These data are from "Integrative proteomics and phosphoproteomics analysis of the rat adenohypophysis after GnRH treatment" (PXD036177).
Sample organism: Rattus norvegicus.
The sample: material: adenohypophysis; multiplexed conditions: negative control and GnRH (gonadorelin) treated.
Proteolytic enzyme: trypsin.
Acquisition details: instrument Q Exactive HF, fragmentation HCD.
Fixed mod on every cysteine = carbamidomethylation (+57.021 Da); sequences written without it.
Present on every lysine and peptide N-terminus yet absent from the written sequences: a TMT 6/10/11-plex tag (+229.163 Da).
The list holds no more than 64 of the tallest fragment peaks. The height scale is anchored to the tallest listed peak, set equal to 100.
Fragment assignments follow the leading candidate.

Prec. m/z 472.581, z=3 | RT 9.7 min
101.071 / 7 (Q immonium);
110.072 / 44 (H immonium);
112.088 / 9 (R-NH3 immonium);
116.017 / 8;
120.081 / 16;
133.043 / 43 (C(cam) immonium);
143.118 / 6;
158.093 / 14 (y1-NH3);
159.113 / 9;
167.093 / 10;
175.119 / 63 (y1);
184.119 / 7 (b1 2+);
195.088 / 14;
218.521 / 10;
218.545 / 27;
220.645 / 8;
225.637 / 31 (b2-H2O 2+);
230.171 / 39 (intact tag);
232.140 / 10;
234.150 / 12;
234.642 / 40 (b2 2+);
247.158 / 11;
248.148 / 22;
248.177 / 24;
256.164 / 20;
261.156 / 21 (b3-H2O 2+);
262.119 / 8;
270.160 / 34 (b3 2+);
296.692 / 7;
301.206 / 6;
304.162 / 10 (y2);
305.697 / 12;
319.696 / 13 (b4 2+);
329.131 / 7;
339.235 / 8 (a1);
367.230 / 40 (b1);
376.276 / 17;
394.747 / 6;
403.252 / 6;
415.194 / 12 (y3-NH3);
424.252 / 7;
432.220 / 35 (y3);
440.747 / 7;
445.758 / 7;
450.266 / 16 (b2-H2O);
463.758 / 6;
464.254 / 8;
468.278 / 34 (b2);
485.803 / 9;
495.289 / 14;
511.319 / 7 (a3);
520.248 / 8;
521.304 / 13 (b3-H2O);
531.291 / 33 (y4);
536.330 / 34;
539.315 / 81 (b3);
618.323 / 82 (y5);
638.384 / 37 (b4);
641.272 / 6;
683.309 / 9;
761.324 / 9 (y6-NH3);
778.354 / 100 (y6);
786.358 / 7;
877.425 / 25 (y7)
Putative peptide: HTAVCSVQER, 99%
Explained intensity: 69%; Cleavages seen: 9 of 9; Protein's organism: Rattus norvegicus; Measured neutral mass: 1414.721 Da